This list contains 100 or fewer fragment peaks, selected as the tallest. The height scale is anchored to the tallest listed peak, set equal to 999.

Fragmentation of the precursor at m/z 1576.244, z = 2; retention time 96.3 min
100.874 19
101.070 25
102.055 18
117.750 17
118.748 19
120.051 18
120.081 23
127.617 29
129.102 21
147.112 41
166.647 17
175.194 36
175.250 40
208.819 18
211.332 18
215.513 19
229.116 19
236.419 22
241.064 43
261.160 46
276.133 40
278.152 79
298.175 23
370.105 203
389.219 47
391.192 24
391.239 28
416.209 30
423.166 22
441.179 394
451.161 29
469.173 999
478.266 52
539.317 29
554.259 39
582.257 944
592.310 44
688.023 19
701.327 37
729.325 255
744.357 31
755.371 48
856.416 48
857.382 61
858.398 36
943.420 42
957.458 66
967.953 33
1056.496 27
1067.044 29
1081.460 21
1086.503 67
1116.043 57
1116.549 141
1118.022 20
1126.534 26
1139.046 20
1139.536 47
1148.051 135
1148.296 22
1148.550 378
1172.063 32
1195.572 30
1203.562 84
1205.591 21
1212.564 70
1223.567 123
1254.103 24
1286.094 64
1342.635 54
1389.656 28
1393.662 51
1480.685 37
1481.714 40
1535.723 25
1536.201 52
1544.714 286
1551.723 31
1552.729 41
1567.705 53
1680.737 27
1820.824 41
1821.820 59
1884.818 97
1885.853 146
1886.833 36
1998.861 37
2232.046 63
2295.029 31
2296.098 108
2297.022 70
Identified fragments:
y1: 147.112
y2: 278.152
y3: 391.239
y4: 478.266
y5: 592.310
y6: 755.371
y7: 856.416
y8: 957.458
y9: 1086.503
y10: 1223.567
y12: 1393.662
y13: 1480.685
y14: 1551.723
y17: 1884.818
y21++: 1148.051
b2: 241.064
b3: 370.105
b4: 469.173
b5: 582.257
b6: 729.325
b7: 857.382
y1-H2O: 129.102
y21-CH4SO++: 1116.043
y21-H2O++: 1139.046
y22-NH3++: 1203.562
b4-H2O: 451.161
b21-CH4SO: 2232.046
b21-H2O++: 1139.536
a4: 441.179
a5: 554.259
a6: 701.327
prec-NH3++: 1567.705
int(EV): 229.116
int(LF): 261.160
int(FQ): 276.133
int(PSL): 298.175
int(LFQ): 389.219
immonium Q: 101.070
immonium E: 102.055
immonium F: 120.081
y21-CH4SO++ M+1: 1116.549
y14 M+1: 1552.729
Leading candidate: C(pyrocam)PEVLFQPSLIGM(ox)EASGIHETTYNSIMK
Posterior probability: 0.75
Close rivals: another sequence or form (prob. 0.25)

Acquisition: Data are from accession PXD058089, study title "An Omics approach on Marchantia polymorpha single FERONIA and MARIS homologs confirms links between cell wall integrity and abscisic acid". Source species: Marchantia polymorpha. The sample: run type: fraction series; material: thallus with rhizoids; pooled conditions: Tak-1, Tak-2, Mpfer-1, Mpmri-1; extract: strong cation exchange fractionation; fraction: SCX fraction 8. The digest was prepared with trypsin. Instrument: Q Exactive Plus (fragmentation by HCD).